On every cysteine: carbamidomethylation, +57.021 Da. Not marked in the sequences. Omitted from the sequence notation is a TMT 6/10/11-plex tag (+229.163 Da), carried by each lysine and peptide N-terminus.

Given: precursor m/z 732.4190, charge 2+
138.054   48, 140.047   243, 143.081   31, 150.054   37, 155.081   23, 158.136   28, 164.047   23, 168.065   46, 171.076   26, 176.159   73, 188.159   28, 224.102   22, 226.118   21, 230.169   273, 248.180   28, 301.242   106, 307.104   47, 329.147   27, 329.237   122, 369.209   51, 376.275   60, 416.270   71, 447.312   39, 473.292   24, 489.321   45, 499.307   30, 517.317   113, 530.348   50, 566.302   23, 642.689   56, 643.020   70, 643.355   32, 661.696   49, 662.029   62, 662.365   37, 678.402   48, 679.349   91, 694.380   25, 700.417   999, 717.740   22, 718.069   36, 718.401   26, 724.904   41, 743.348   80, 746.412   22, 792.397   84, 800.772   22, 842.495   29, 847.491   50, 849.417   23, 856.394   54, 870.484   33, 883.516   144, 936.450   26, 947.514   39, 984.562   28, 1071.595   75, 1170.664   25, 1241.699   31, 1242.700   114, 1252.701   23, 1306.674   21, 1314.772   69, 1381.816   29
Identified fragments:
- tag ion, 230.169
- a1+, 301.242
- b1+, 329.237
- y1+, 376.275
- b2+, 416.270
- y2+, 447.312
- a3+, 489.321
- b3-H2O+, 499.307
- b3+, 517.317
- y3-CH4SO+, 530.348
- p-CH4SO++, 700.417
- a6+, 842.495
- b6+, 870.484
- y6-CH4SO+, 883.516
- y6+, 947.514
- y7-CH4SO+, 984.562
- y8-CH4SO+, 1071.595
Proposed sequence: VSTPQQM(ox)AK
Confidence in the match: 99%
Calculated monoisotopic mass: 1462.8219 Da | Mass error: +1.0 ppm | Share of listed intensity explained: 52% | Bonds covered: 6 of 8

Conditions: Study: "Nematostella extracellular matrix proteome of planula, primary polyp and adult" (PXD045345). Derived from Nematostella vectensis. Digestion of the proteins employed trypsin. Spectra were acquired on Q Exactive.